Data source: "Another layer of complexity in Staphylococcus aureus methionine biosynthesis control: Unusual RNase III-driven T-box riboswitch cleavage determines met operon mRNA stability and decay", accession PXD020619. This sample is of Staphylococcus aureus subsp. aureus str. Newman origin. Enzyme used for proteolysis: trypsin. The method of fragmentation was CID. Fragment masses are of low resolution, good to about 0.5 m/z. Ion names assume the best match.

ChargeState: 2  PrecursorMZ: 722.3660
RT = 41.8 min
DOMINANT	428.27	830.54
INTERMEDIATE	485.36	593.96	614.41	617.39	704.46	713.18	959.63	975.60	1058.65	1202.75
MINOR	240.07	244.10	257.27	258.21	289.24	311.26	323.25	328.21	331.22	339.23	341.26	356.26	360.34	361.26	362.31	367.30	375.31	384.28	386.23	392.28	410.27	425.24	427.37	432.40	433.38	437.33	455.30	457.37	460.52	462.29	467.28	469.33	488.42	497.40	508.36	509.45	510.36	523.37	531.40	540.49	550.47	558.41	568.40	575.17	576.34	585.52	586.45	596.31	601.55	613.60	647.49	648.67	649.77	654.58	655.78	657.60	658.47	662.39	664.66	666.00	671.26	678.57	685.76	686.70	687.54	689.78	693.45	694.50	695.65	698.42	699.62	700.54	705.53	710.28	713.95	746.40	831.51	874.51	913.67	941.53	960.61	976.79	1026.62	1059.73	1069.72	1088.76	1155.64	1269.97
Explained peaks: 289.24 is y2 +NR, 531.40 is y4 +IE, 662.39 is y5 +M, 367.30 is y6^2 +A, 830.54 is y7 +P, 959.63 is y8 +E, 1058.65 is y9 +V, 593.96 is y10^2 +K, 658.47 is y11^2 +E, 386.23 is b4, 485.36 is b5 +V, 614.41 is b6 +E, 913.67 is b9 +PAM, 1155.64 is b11 +IE, 941.53 is y8-H2O, 467.28 is b5-H2O, 596.31 is b6-H2O, 694.50 is b7-NH3, 586.45 is a6, 713.18 is parent-H2O^2, 831.51 is y7 M+1, 960.61 is y8 M+1, 1059.73 is y9 M+1
Top hit: AGEKVEPAMIENR
Match probability: 0.99
Molecular formula: C60H102N18O21S
Calculated monoisotopic mass: 1442.7188 Da
Precursor error: -0.9 ppm
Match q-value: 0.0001
Protein's organism: Staphylococcus aureus
Residues the ladder does not order: A1-G2, I10-E11, N12-R13